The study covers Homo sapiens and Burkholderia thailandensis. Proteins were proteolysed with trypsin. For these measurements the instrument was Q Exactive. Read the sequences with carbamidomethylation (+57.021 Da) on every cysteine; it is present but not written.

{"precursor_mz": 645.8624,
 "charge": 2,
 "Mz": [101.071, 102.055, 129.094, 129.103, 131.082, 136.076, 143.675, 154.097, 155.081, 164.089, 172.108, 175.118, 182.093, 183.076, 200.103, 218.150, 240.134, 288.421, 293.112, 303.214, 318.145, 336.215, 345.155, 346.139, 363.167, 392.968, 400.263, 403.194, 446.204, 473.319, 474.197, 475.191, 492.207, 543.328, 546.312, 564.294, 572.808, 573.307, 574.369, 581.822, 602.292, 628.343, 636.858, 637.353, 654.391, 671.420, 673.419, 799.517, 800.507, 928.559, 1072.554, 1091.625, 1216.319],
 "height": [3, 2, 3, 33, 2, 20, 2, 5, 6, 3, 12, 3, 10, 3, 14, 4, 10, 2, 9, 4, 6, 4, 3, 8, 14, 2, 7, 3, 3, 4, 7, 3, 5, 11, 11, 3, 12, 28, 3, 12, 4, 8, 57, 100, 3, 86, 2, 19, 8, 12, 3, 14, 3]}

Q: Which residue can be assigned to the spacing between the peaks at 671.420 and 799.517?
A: With a residue mass of 128.095, lysine (K) matches the gap of 128.097.

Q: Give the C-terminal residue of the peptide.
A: Lysine, K.

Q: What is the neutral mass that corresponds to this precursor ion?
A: With 1.00728 as the proton mass, (m/z − 1.00728) × 2 = 1289.710 Da.

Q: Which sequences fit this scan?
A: QAYEKPTAVRK
P(correct): 99%
Close rivals: none found

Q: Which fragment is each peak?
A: 101.071 a1; 102.055 Imm-E; 129.103 y1-H2O; 136.076 Imm-Y; 172.108 a2; 182.093 b2-H2O; 183.076 b2-NH3; 200.103 b2; 293.112 YE internal; 303.214 y2; 336.215 y6²⁺; 345.155 b3-H2O; 346.139 b3-NH3; 363.167 b3; 400.263 y7²⁺; 473.319 y4; 474.197 b4-H2O; 475.191 b4-NH3; 492.207 b4; 546.312 y9²⁺; 564.294 b10-NH3²⁺; 572.808 b10²⁺; 574.369 y5; 602.292 b5-H2O; 636.858 p-H2O²⁺; 637.353 p-NH3²⁺; 654.391 y6-NH3; 671.420 y6; 799.517 y7; 928.559 y8; 1091.625 y9